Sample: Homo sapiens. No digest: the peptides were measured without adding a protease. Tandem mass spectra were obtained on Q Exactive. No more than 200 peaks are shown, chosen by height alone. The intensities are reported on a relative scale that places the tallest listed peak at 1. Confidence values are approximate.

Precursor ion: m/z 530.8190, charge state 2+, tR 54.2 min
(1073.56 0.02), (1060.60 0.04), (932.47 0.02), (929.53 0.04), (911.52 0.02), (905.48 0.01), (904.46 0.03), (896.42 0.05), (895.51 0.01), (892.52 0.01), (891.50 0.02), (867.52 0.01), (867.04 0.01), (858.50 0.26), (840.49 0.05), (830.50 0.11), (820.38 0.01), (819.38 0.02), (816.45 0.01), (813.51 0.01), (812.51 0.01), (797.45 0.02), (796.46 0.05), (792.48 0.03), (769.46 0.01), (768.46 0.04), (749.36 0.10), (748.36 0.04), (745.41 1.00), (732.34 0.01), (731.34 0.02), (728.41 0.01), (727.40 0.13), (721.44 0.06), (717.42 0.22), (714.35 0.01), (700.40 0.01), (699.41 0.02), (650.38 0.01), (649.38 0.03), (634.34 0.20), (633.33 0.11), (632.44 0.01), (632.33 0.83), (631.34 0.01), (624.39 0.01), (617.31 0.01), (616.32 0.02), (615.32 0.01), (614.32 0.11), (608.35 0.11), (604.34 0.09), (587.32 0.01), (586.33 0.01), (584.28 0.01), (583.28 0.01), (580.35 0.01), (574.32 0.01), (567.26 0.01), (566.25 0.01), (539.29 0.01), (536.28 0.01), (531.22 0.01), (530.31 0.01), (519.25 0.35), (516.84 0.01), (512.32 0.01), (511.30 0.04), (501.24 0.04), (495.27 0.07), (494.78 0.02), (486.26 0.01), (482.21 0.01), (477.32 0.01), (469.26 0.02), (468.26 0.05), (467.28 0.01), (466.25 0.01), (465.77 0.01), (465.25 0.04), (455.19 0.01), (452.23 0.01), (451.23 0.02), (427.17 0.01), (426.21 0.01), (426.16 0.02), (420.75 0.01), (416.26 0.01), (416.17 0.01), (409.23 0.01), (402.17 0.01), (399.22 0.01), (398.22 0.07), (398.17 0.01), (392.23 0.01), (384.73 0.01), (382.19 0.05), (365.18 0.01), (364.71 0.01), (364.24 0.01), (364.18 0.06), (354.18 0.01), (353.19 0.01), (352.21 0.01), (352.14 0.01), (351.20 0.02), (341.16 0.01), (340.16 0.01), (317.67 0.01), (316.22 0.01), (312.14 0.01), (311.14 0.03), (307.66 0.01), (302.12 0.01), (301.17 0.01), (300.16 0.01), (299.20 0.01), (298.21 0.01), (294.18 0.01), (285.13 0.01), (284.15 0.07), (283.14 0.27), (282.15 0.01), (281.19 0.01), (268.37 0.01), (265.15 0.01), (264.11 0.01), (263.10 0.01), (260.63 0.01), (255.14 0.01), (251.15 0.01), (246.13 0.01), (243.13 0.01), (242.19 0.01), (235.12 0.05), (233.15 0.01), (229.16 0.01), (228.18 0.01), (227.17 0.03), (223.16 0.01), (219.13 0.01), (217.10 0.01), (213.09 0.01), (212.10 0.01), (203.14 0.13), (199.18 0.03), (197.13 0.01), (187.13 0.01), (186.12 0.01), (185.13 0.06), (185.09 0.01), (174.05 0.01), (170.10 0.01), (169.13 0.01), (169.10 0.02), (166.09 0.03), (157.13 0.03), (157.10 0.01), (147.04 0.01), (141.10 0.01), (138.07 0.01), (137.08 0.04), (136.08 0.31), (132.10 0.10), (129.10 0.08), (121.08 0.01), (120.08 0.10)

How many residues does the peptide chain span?
The peptide has 9 residues.

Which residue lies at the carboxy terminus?
Residue: leucine or isoleucine (L/I).

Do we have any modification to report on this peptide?
No, none to report.

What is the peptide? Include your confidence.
{"HPFHILIAL": "99%"}

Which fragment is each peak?
  132.10 y1
  185.13 y2-H2O
  199.18 int IL-CO
  203.14 y2
  223.16 int HI-CO
  227.17 int IL
  228.18 int IL isotope
  235.12 b2
  251.15 int HI
  285.13 int FH
  298.21 y3-H2O
  307.66 b5-H2O²⁺
  316.22 y3
  364.18 b3-H2O
  364.24 int HIL
  365.18 b3-H2O isotope
  382.19 b3
  398.22 int FHI
  399.22 int FHI isotope
  420.75 b7-H2O²⁺
  477.32 int HILI
  495.27 int PFHI
  501.24 b4-H2O
  511.30 int FHIL
  519.25 b4
  604.34 a5
  608.35 int PFHIL
  614.32 b5-H2O
  615.32 b5-H2O isotope
  632.33 b5
  717.42 a6
  721.44 int PFHILI
  727.40 b6-H2O
  728.41 b6-H2O isotope
  745.41 b6
  830.50 a7
  840.49 b7-H2O
  858.50 b7
  911.52 b8-H2O
  929.53 b8
Probable co-eluting peptide: YFDPANGKF (2+, m/z 529.75): y1 166.09, y2 294.18, b2 311.14, y3 351.20, b3 426.16, y4 465.25, y5 536.28, y6 633.33, y7 748.36